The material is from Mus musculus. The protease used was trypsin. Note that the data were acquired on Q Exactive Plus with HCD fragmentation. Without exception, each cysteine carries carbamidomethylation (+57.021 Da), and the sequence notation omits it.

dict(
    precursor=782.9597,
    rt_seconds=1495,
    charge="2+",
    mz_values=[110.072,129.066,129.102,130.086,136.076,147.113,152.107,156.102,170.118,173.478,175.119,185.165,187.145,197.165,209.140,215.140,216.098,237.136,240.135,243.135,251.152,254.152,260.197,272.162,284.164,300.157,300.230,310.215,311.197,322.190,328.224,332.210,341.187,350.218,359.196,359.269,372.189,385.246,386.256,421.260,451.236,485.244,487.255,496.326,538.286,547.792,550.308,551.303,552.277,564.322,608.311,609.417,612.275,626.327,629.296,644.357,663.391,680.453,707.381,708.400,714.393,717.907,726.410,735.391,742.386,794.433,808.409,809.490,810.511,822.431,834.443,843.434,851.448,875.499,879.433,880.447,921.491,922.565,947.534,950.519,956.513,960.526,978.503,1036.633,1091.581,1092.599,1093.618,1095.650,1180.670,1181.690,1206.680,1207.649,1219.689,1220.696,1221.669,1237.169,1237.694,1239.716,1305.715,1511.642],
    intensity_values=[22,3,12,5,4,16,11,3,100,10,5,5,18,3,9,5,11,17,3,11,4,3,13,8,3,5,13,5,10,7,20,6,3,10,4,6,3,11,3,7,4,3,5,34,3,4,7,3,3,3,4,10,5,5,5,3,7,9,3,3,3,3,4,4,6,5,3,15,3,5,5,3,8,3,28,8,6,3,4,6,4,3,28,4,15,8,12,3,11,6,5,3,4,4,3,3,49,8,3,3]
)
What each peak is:
  110.072 immonium H
  129.102 y1-H2O
  130.086 y1-NH3
  147.113 y1
  260.197 y2
  300.230 a2
  310.215 b2-H2O
  311.197 b2-NH3
  322.190 int. AIH
  328.224 b2
  350.218 int. IHV
  359.196 int. K[hydroxyisobutyryl]GS
  359.269 y3
  372.189 int. SGNL
  385.246 b3
  421.260 int. AIHV
  496.326 y4
  609.417 y5
  626.327 b6-NH3
  644.357 b12-H2O++
  680.453 y6
  717.907 y13-NH3++
  726.410 y13++
  809.490 y7
  922.565 y8
  956.513 b9
  1036.633 y9
  1093.618 y10
  1180.670 y11
  1219.689 y12-H2O
  1220.696 y12-H2O 13C
  1237.694 y12
  1305.715 b12
Likeliest peptide: LK[hydroxyisobutyryl]GSGNLEAIHVIK (very likely)
Modifications: hydroxyisobutyrylation on K2; Calculated monoisotopic mass: 1563.8984 Da; Error: +4.1 ppm; Intensity explained: 41%; Bonds covered: 13 of 13; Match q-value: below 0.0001; Protein: T-complex protein 1 subunit beta (Cct2, P80314); Position in protein: 190-203; Precursor neutral mass: 1563.905 Da